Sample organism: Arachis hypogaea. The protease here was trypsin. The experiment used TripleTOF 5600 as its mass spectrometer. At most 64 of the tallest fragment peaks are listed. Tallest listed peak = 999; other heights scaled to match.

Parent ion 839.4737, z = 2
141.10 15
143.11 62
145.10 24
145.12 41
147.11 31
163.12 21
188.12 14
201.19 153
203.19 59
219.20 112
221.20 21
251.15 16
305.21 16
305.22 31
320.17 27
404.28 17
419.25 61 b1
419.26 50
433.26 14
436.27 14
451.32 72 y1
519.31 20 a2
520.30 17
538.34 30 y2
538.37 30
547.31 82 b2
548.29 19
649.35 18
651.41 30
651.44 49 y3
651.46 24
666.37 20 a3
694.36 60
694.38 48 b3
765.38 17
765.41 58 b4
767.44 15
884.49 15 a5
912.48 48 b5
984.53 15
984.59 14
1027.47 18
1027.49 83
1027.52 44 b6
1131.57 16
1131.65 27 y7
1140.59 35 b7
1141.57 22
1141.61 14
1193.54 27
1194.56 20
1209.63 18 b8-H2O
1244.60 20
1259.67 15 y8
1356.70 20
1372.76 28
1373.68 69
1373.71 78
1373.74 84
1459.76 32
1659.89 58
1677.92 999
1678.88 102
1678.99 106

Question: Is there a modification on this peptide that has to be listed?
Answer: Reportable modification: yes; an iTRAQ 8-plex tag on the N-terminus and an iTRAQ 8-plex tag on K9.

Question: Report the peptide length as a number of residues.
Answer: Number of residues: 9.

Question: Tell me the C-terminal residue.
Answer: K, lysine.

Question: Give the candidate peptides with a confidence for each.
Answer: [iTRAQ8plex]-NQFAFDLSK[iTRAQ8plex]
Reliability: firm

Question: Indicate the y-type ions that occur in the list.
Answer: y1, y2, y3, y7 and y8.